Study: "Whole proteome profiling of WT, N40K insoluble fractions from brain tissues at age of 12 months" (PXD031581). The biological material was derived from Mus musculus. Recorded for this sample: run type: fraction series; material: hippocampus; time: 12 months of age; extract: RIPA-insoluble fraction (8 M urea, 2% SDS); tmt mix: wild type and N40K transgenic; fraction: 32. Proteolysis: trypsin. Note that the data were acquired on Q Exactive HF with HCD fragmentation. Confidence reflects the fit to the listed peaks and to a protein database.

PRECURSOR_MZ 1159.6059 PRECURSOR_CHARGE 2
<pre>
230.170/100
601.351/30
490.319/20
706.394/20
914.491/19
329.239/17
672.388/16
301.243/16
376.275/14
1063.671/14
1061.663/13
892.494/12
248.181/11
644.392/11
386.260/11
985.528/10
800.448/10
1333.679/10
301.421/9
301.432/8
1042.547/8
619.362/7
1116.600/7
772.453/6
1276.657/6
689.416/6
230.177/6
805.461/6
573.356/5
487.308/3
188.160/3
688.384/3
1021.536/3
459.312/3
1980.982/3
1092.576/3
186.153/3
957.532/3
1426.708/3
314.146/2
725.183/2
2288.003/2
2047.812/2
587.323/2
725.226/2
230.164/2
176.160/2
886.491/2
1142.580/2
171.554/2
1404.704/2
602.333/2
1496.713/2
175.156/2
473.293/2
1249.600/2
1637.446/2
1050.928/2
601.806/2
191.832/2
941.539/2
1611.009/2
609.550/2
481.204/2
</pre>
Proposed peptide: (tmt)-VGTNAQNAGPSAESVSENK(tmt), 99%
Monoisotopic mass: 2317.1916 Da
Precursor error: +2.5 ppm
Cleavages seen: 17 of 18
Species: Mus musculus
Precursor neutral mass: 2317.197 Da
Stretches of unproven order: P10-S11
Labelled peaks: 230.170 (intact tag), 301.243 (a1+), 314.146 (internal NAQ), 329.239 (b1+), 376.275 (y1+), 386.260 (b2+), 459.312 (a3+), 473.293 (y2-NH3+), 487.308 (b3+), 490.319 (y2+), 573.356 (a4+), 601.351 (b4+), 602.333 (y3-NH3+), 619.362 (y3+), 644.392 (a5+), 672.388 (b5+), 688.384 (y4-H2O+), 706.394 (y4+), 772.453 (a6+), 800.448 (b6+), 805.461 (y5+), 886.491 (a7+), 892.494 (y6+), 914.491 (b7+), 957.532 (a8+), 985.528 (b8+), 1021.536 (y7+), 1042.547 (b9+), 1092.576 (y8+), 1276.657 (y10+), 1333.679 (y11+), 1426.708 (b13+), 1496.713 (b14-NH3+)